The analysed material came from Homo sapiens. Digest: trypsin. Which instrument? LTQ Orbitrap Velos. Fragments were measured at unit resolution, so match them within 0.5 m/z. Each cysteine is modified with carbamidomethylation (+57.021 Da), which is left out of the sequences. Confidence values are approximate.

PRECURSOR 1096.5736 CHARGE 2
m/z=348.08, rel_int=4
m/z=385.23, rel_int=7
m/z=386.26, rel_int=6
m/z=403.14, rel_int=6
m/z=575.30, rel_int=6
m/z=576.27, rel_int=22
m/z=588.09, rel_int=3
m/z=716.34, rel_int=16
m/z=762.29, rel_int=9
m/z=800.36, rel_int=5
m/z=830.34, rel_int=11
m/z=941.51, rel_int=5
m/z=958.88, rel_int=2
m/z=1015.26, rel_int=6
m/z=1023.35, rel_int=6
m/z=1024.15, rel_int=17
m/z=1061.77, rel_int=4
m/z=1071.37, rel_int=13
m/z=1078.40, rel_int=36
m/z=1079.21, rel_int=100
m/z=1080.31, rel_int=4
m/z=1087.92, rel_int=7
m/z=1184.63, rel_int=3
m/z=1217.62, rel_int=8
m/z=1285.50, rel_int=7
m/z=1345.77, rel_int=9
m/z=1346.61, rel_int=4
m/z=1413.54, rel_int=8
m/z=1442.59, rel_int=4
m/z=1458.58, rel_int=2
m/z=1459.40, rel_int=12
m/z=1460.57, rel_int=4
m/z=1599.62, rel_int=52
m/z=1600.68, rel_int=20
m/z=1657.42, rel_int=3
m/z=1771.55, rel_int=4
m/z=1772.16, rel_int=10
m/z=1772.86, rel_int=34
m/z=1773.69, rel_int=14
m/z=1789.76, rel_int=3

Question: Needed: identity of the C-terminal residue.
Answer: Lysine, i.e. K.

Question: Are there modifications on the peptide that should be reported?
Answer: Modifications to report: none.

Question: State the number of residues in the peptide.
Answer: Residue count: 19.

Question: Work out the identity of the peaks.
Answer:
403.14: y3 +QQK
716.34: y6 +PTD
830.34: y7 +N
1071.37: y9 +IQ
1184.63: y10 +I
1285.50: y11 +T
1413.54: y12 +K
1599.62: y14 +GE
800.36: y14^2
1789.76: b16
385.23: y3-H2O
348.08: b3-NH3
575.30: b5-H2O
576.27: b5-NH3
762.29: b7-NH3
1217.62: b11-NH3
1345.77: b12-NH3
1458.58: b13-H2O
1459.40: b13-NH3
1771.55: b16-H2O
1772.86: b16-NH3
1346.61: b12-NH3 M+1
1460.57: b13-NH3 M+1
1600.68: y14 M+1
1773.69: b16-NH3 M+1

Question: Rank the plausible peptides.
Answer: QHVIDGEKTIIQNPTDQQK
ID confidence: near certain, 99%

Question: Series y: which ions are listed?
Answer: y3, y6, y7, y9, y10, y11, y12 and y14.

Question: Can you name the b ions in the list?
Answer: b16.